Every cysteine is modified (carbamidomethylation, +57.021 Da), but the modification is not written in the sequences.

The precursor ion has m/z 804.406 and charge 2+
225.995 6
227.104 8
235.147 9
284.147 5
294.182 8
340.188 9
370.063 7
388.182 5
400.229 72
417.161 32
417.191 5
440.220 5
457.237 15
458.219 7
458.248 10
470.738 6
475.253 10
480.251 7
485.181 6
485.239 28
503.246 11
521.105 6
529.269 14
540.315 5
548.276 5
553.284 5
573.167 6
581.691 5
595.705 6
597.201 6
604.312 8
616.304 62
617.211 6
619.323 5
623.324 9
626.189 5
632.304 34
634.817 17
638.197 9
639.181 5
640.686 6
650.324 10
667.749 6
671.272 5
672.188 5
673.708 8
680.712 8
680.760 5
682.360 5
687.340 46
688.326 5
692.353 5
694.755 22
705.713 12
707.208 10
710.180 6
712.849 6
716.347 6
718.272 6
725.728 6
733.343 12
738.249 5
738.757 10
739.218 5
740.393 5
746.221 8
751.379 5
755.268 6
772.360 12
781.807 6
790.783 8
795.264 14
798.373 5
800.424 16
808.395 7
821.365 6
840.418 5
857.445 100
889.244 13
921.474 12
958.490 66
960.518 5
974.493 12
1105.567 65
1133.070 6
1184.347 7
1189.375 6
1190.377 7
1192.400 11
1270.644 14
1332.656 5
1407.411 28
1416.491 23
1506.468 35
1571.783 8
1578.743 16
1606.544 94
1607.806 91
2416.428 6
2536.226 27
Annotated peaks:
* 400.23 = y4
* 529.27 = y5
* 616.30 = y6
* 687.34 = y7
* 800.42 = y8
* 857.45 = y9
* 958.49 = y10
* 1105.57 = y11
* 553.28 = y11++
* 634.82 = y12++
* 227.10 = b2
* 340.19 = b3
* 503.25 = b4
* 650.32 = b5
* 751.38 = b6
* 808.40 = b7
* 921.47 = b8
* 840.42 = y9-NH3
* 470.74 = y10-H2O++
* 682.36 = y13-H2O++
* 485.24 = b4-H2O
* 632.30 = b5-H2O
* 733.34 = b6-H2O
* 974.49 = b9-H2O
* 475.25 = a4
* 1607.81 = prec
Likeliest peptide: EPIYFTGLASEPGAR, 0.99
PTMs: none | Molecular formula: C73H110N18O23 | Explained intensity: 49% | Bond coverage: 10 of 14 | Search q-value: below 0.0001 | Protein's organism: Bos taurus | Observed mass: 1606.797 Da

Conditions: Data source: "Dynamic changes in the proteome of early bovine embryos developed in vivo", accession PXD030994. Organism: Bos taurus. The sample: strain: Holstein (donor dams); material: pooled embryos; setting: developed in vivo; time: blastocyst. Digestion protease: trypsin. Data acquired on timsTOF Pro.